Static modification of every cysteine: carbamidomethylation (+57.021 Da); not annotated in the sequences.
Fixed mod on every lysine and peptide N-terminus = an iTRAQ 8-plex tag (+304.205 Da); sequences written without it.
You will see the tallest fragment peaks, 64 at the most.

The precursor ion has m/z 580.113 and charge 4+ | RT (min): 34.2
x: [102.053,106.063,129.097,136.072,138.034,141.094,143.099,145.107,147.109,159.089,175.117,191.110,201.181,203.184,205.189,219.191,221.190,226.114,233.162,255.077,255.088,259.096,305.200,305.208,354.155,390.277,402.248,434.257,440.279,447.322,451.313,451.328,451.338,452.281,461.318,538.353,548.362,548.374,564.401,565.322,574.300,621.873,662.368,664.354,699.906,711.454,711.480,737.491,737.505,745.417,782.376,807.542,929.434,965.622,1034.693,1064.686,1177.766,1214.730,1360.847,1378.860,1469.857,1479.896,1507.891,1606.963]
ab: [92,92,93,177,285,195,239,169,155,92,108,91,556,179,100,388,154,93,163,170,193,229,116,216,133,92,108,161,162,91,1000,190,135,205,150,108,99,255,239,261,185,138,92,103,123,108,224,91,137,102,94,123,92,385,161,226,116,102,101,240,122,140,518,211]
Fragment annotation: [(451.313, "y1"), (1507.891, "b8"), (965.622, "b3"), (1378.860, "b7"), (564.401, "y2"), (1064.686, "b4"), (711.480, "y3"), (1606.963, "b9"), (1479.896, "a8"), (737.505, "b1"), (1177.766, "b5"), (1360.847, "b7-H2O")]
Peptide matches:
1. KLDVLSNEVFIK [secure, 99%]
Calculated monoisotopic mass: 2316.4185 Da | Matched intensity: 30% | Cleavages seen: 9 of 11 | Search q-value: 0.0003 | Protein match: Fructose-1,6-bisphosphatase, cytosolic (Ahy_A05g021850, A0A444YX51) | Protein positions: 75-86 | Observed mass: 2316.423 Da

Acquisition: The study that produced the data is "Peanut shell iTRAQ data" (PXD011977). Sampled organism(s): Arachis hypogaea. Sample details: run type: fraction series; material: shell; extract: high-pH reversed-phase peptide fraction; itraq channels: mixed treatment conditions. The peptides result from digestion with trypsin. Recorded on TripleTOF 5600.